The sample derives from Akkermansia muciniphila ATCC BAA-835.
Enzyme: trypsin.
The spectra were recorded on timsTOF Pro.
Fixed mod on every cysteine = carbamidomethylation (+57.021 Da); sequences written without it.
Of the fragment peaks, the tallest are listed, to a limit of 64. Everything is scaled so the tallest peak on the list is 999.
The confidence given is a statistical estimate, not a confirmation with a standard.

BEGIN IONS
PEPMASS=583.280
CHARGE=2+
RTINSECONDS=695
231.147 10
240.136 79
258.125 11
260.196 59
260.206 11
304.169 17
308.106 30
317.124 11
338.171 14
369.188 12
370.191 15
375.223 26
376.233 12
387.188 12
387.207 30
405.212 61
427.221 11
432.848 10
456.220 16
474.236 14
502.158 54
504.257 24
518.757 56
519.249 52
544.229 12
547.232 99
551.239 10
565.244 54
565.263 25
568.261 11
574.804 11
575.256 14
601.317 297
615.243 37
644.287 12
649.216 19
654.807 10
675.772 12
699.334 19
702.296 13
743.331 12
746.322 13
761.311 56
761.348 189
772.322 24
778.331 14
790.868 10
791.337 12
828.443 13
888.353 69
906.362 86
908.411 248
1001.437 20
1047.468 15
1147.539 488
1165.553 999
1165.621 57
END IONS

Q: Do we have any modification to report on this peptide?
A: No reportable modification.

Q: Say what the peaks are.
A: y2 +LK = 260.20, y3 +D = 375.22, y5 +PE = 601.32, y6 +C = 761.35, y7 +F = 908.41, y8++ +K = 518.76, b3 +EKF = 405.21, b4 +C = 565.24, b6 +PE = 791.34, b7 +D = 906.36, y6-H2O = 743.33, b2-H2O = 240.14, b4-H2O = 547.23, b5-H2O = 644.29, b7-H2O = 888.35, b8-H2O = 1001.44, parent = 1165.55, int. CPED = 502.16

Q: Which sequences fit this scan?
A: EKFCPEDLK
Reliability: confident

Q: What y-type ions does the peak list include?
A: y2, y3, y5, y6, y7 and y8.

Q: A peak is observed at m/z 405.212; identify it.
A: Ion b3 is the peak at m/z 405.212: the first 3 residues (EKF), charge 1+.

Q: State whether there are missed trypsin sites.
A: missed=1; after K2.